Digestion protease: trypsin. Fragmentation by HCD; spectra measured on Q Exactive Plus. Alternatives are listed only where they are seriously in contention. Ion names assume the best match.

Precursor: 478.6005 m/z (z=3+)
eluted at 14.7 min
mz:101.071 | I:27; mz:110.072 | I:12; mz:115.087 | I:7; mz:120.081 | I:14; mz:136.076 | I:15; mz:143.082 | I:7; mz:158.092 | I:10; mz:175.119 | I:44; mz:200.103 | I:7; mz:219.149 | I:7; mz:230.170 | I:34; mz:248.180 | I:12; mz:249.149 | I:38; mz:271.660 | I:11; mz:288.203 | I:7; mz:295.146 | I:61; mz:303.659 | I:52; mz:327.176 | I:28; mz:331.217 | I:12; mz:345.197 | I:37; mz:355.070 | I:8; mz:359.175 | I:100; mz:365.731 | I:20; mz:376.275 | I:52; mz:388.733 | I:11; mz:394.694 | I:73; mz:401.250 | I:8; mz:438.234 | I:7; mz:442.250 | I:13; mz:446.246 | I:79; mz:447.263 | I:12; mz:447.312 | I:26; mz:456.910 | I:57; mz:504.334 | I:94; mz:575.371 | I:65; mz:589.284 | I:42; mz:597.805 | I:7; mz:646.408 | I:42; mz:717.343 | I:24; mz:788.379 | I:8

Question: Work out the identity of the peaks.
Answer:
101.071  Q immonium
200.103  int. AAG
230.170  intact tag
345.197  b_1
376.275  y_1
442.250  b_2
447.312  y_2
504.334  y_3
575.371  y_4
589.284  b_3
646.408  y_5
717.343  b_4
788.379  b_5

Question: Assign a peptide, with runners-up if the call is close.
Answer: (tmt)-DPM(ox)QAAAGAK(tmt) (confidence 99%)

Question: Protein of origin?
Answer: Ornithine carbamoyltransferase (argF, A0ABX6NEA0), residues 204 to 213.

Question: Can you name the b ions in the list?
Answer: b1, b2, b3, b4 and b5.

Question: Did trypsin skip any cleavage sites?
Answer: No.

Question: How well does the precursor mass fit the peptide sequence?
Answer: The computed m/z is 478.5989; the error is therefore +3.3 ppm.